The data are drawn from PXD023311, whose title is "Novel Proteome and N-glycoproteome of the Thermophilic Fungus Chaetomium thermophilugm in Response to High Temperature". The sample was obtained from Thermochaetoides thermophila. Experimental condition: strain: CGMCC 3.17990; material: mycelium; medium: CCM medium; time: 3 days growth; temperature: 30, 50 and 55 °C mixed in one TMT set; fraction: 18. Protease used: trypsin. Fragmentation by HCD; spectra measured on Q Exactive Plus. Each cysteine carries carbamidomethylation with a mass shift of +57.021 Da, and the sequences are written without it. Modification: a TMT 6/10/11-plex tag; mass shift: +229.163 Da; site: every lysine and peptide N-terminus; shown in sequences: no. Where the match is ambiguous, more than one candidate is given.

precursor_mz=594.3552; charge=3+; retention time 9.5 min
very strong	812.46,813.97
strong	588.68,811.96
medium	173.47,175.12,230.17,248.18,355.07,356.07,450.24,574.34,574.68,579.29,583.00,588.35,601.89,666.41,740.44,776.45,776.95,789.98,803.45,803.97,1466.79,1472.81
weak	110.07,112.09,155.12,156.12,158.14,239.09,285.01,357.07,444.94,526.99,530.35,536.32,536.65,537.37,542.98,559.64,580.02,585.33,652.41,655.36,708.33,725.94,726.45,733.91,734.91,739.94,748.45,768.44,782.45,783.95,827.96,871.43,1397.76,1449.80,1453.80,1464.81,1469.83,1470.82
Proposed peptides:
1. KKEEEFQR (very strong, 99%)
Explained intensity: 25%; Bond coverage: 5 of 7; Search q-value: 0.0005; Precursor neutral mass: 1780.044 Da
Ions assigned:
y1 +R 175.12
y3 +FQ 450.24
y4 +E 579.29
y5 +E 708.33
b3^2+ +KKE 537.37
b4^2+ +E 601.89
b5^2+ +E 666.41
b6^2+ +F 739.94
b7^2+ +Q 803.97
parent-18^3+ 588.35
parent-17^3+ 588.68
Imm-R-17 112.09
intact tag 230.17
b6^2+ isotope 740.44